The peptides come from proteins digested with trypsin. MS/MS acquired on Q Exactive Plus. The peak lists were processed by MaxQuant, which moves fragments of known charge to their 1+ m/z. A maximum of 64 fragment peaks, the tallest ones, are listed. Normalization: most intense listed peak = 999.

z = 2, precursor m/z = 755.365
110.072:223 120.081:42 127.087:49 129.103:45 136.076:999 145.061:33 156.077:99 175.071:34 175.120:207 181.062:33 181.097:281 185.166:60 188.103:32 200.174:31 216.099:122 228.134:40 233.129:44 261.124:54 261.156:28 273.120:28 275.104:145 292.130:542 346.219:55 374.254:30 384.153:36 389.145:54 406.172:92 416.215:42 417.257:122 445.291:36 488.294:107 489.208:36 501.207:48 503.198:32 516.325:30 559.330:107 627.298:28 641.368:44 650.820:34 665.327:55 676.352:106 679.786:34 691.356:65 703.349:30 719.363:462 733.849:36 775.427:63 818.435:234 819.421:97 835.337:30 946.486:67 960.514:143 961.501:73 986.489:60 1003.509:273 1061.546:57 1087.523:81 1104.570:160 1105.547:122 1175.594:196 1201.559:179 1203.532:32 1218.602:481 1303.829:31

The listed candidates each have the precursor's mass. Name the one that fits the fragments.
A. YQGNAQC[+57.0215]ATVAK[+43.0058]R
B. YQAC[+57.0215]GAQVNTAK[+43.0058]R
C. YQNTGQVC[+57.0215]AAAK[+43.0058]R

Answer: C (YQNTGQVC[+57.0215]AAAK[+43.0058]R). b and y ions with a match: 6 for A, 5 for B and 12 for C.

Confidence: highly likely, 90%
Assignments: 175.12 (y1) | 346.22 (y2) | 417.26 (y3) | 488.29 (y4) | 559.33 (y5) | 719.36 (y6) | 818.44 (y7) | 946.49 (y8) | 1003.51 (y9) | 1218.60 (y11) | 292.13 (b2) | 406.17 (b3) | 986.49 (y9-NH3) | 1087.52 (y10-NH3) | 665.33 (y12-NH3 2+) | 275.10 (b2-NH3) | 389.15 (b3-NH3) | 489.21 (b4-H2O) | 188.10 (int. NT-CO) | 216.10 (int. NT) | 228.13 (int. QV) | 273.12 (int. NTG) | 136.08 (Imm-Y)